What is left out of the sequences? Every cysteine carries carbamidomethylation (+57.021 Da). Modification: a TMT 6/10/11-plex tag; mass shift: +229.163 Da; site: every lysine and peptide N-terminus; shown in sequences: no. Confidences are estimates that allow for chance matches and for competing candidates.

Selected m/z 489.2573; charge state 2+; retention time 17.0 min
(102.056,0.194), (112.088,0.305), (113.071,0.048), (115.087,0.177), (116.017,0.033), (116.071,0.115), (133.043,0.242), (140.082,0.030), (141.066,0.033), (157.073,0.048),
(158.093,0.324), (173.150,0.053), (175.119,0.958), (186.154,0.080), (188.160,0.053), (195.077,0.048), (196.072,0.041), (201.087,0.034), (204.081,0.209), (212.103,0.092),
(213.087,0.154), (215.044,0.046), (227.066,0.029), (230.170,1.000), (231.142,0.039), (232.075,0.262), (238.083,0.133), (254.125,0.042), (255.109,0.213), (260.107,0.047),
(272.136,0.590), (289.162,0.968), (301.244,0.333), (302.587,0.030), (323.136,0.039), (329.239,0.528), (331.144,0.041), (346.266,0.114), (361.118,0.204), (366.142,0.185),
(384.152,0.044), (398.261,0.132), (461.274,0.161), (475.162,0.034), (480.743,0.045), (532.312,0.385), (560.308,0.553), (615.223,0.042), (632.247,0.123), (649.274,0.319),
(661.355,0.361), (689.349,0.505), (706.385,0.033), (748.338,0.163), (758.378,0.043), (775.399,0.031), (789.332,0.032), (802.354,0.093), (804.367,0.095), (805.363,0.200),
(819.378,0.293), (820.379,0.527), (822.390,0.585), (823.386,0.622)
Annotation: y1+ = 175.119, y3+ = 289.162, y6+ = 649.274, b1+ = 329.239, b3+ = 560.308, b4+ = 689.349, y1-NH3+ = 158.093, y3-NH3+ = 272.136, y6-NH3+ = 632.247, a1+ = 301.244, a2+ = 461.274, a3+ = 532.312, a4+ = 661.355, precursor-NH3++ = 480.743, AE internal = 201.087, CA-CO internal = 204.081, CA internal = 232.075, CAE internal = 361.118, immonium E = 102.056, immonium R-NH3 = 112.088, immonium C(cam) = 133.043, whole tag = 230.170
Sequence: VCAEGGR (confidence 0.40)

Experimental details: Taxon: Mus musculus. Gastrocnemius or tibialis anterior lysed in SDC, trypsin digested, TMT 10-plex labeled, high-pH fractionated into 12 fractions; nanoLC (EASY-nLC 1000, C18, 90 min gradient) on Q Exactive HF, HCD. Experimental condition: material: skeletal muscle. The proteins were cleaved with trypsin. Recorded on Q Exactive HF.